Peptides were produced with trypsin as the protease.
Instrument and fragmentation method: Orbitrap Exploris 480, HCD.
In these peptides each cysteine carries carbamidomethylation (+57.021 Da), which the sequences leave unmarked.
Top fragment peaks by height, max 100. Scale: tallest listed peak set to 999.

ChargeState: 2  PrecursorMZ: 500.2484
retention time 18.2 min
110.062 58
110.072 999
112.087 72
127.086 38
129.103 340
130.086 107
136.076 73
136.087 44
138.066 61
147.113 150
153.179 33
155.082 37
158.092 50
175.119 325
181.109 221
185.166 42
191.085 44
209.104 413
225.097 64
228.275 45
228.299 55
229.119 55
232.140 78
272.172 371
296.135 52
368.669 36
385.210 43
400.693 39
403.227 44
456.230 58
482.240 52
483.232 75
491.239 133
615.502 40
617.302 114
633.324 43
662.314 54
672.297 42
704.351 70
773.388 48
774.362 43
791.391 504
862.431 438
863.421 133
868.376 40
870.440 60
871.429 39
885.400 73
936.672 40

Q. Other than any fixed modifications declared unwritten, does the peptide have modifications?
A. Modifications to report: none.

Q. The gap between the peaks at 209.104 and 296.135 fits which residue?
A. Gap of 87.031 observed, consistent with residue mass 87.032 for serine (S).

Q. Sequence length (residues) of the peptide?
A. The peptide is 9 residues long.

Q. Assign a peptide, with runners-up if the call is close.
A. HASATEVER, probability 99%

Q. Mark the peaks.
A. imm H = 110.07; imm R-NH3 = 112.09; y1-NH3 = 158.09; y1 = 175.12; a2 = 181.11; b2 = 209.10; internal EV = 229.12; b3 = 296.14; y3 = 403.23; prec-H2O(2+) = 491.24; y5 = 633.32; y6 = 704.35; y7-H2O = 773.39; y7-NH3 = 774.36; y7 = 791.39; y8 = 862.43